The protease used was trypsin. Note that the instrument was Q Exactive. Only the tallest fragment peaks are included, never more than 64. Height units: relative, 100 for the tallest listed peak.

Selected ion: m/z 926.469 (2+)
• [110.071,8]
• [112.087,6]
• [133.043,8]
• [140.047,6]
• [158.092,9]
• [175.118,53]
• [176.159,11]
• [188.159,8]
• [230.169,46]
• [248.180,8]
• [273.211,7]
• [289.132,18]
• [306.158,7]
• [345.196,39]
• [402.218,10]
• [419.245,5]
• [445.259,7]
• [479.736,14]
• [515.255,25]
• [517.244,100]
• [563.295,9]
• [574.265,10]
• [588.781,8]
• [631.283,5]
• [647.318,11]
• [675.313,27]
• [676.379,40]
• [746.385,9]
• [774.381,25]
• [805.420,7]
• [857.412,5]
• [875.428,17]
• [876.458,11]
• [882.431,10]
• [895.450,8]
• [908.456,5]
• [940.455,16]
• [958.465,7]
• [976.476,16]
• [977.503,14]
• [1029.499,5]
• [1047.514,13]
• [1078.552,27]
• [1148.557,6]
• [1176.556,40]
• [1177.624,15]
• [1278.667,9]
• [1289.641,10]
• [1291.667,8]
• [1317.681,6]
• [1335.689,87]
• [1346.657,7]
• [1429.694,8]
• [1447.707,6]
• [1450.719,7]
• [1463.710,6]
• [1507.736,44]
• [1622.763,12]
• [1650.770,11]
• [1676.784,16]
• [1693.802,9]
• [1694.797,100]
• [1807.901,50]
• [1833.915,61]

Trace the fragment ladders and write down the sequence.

The precursor sits at m/z 926.469 with charge 2+, so the neutral mass is 1850.923 Da.

y series, C-terminal end first, starting from the mass of water plus a proton (19.018):
y1 175.118: +156.100 = R
y2 306.158: +131.040 = M
y(n) 563.295: +257.137 = a gap that could be R + T
y(n) 676.379: +113.084 = L/I
y(n) 805.420: +129.041 = E
y(n) 876.458: +71.038 = A
y(n) 977.503: +101.045 = T
y(n) 1078.552: +101.049 = T
y(n) 1177.624: +99.072 = V
y(n) 1278.667: +101.043 = T
y(n) 1335.689: +57.022 = G
y(n) 1450.719: +115.030 = D
y(n) 1507.736: +57.017 = G
Whole peptide (MH+) minus the last y ion: 344.19 = D with the terminal +229.16

b ladder (N-terminus first), start = proton (1.007):
b1 345.196: +344.189 = D with the terminal +229.16
b2 402.218: +57.022 = G
b3 517.244: +115.026 = D
b4 574.265: +57.021 = G
b5 675.313: +101.048 = T
b6 774.381: +99.068 = V
b7 875.428: +101.047 = T
b8 976.476: +101.048 = T
b9 1047.514: +71.038 = A
b10 1176.556: +129.042 = E
b11 1289.641: +113.085 = L/I
b12 1346.657: +57.016 = G
b13 1447.707: +101.050 = T
From the end of the b ladder to the whole peptide (MH+, less water): 386.21 = a gap that this step does not resolve

Joining the ladders at b 1447.707 and y 306.158: 99.07 = V

The matching sequence is [TMT6plex]-DGDGTVTTAELGTVMR, which has a calculated mass of 1850.925 Da. These steps cannot tell L from I.

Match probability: 99%
Peak annotations: 175.118 is y1, 306.158 is y2, 563.295 is y5, 676.379 is y6, 805.420 is y7, 876.458 is y8, 977.503 is y9, 1078.552 is y10, 1177.624 is y11, 1278.667 is y12, 1335.689 is y13, 1450.719 is y14, 1507.736 is y15, 345.196 is b1, 402.218 is b2, 517.244 is b3, 574.265 is b4, 675.313 is b5, 774.381 is b6, 875.428 is b7, 976.476 is b8, 1047.514 is b9, 1176.556 is b10, 1289.641 is b11, 1346.657 is b12, 1447.707 is b13, 158.092 is y1-NH3, 289.132 is y2-NH3, 1317.681 is y13-H2O, 857.412 is b7-H2O, 958.465 is b8-H2O, 1029.499 is b9-H2O, 1429.694 is b13-H2O, 647.318 is a5, 746.385 is a6, 1148.557 is a10, 112.087 is immonium R-NH3, 230.169 is cleaved tag